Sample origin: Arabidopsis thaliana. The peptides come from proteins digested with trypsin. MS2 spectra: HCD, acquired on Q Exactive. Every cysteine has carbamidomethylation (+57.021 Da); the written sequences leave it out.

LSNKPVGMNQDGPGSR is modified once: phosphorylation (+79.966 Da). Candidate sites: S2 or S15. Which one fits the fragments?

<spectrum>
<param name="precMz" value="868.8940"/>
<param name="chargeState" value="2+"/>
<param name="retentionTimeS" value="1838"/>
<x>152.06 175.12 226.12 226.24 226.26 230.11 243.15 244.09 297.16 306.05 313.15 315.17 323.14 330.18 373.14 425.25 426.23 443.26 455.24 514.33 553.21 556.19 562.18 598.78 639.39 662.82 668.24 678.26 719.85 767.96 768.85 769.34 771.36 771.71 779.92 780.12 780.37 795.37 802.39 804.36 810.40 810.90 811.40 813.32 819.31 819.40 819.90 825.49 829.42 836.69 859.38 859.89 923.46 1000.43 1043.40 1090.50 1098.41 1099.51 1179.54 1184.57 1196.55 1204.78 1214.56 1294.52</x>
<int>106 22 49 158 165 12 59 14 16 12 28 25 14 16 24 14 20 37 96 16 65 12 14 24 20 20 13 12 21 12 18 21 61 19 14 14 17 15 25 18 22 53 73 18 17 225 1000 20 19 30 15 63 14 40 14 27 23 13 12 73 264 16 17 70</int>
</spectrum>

Position of the modification: S15. Written out: LSNKPVGMNQDGPGS(ph)R. It is S15, and not S2, that fits y5 at 553.21, b11 at 1184.57 and y12 at 1294.52.

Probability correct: 99%
Matched peaks: 175.12 = y1 | 243.15 = internal NK | 244.09 = internal QD | 297.16 = b3-H2O | 315.17 = b3 | 330.18 = internal SNK | 425.25 = b4-H2O | 426.23 = b4-NH3 | 443.26 = b4 | 455.24 = y5-H3PO4 | 553.21 = y5 | 598.78 = y12-H3PO4++ | 639.39 = b6 | 662.82 = y13-H3PO4++ | 668.24 = y6 | 719.85 = y14-H3PO4++ | 819.90 = precursor-H3PO4++ | 859.89 = precursor-H2O++ | 1000.43 = y10-H3PO4 | 1098.41 = y10 | 1099.51 = y11-H3PO4 | 1184.57 = b11 | 1196.55 = y12-H3PO4 | 1294.52 = y12